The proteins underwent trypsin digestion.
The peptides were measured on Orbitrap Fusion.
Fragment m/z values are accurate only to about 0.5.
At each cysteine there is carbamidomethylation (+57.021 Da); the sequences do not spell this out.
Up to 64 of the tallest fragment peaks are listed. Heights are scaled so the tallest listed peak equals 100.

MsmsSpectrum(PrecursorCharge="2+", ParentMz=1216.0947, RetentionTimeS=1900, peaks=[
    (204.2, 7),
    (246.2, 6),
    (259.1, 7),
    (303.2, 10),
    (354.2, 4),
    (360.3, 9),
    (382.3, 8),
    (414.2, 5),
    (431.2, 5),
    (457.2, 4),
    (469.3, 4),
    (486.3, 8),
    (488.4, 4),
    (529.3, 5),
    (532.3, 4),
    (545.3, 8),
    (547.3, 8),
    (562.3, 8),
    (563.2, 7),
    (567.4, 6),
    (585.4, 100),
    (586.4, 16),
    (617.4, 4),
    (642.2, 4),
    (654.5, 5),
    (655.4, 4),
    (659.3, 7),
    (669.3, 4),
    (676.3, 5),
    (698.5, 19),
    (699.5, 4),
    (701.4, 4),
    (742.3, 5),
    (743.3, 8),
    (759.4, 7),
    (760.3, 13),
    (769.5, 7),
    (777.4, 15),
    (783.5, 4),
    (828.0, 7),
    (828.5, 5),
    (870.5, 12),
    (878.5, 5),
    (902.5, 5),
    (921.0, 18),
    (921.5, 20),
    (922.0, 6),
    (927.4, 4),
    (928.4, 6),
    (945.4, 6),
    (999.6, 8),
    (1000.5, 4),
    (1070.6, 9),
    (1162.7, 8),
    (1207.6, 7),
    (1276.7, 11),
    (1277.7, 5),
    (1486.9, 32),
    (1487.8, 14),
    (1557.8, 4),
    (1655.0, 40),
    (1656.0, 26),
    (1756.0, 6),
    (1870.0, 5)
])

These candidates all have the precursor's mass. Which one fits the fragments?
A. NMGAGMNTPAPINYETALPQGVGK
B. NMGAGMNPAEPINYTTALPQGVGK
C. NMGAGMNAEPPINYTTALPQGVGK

A, NMGAGMNTPAPINYETALPQGVGK. Matched b and y ions per candidate: 24 for A, 17 for B and 17 for C.

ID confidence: 99%
Explained peaks:
ion	m/z
y2	204.2
b2	246.2
b3 or y3	303.2
y4	360.3
b5-NH3	414.2
b5	431.2
y5	488.4
b6-NH3	545.3
b6	562.3
y6-H2O	567.4
y6	585.4
y6 M+1	586.4
b7-NH3	659.3
b7	676.3
y7	698.5
y7 M+1	699.5
b8-H2O	759.4
b8-NH3	760.3
y8	769.5
b8	777.4
y16(2+)	828.0
y9	870.5
y17(2+)	878.5
b10-H2O	927.4
b10-NH3	928.4
b10	945.4
y10	999.6
y10 M+1	1000.5
y11	1162.7
y12	1276.7
y12 M+1	1277.7
y14	1486.9
y14 M+1	1487.8
y15	1557.8
y16	1655.0
y16 M+1	1656.0
y17	1756.0
y18	1870.0